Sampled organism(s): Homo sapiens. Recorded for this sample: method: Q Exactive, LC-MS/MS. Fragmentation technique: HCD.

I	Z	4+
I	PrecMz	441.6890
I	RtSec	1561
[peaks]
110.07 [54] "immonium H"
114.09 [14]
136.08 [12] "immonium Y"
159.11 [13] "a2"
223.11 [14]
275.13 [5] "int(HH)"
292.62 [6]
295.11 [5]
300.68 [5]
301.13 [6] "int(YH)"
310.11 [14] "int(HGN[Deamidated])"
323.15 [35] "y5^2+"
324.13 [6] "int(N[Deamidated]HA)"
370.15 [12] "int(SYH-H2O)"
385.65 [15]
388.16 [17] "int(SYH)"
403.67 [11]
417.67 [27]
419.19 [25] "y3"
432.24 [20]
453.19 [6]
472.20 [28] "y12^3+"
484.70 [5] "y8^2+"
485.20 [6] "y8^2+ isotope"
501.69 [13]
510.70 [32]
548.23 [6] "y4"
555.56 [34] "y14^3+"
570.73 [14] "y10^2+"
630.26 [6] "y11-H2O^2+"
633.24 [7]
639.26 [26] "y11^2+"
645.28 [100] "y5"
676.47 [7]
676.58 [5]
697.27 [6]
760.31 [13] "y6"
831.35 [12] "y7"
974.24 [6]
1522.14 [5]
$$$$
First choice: VSYHHGN[Deamidated]HADPEERD (99%)
Modified residues: deamidation on N7
Share of listed intensity explained: 69%
Backbone bonds with an ion: 10 of 14
Organism: Homo sapiens
Order not fixed by the main ion series: S2-Y3, G6-N7, E13-D15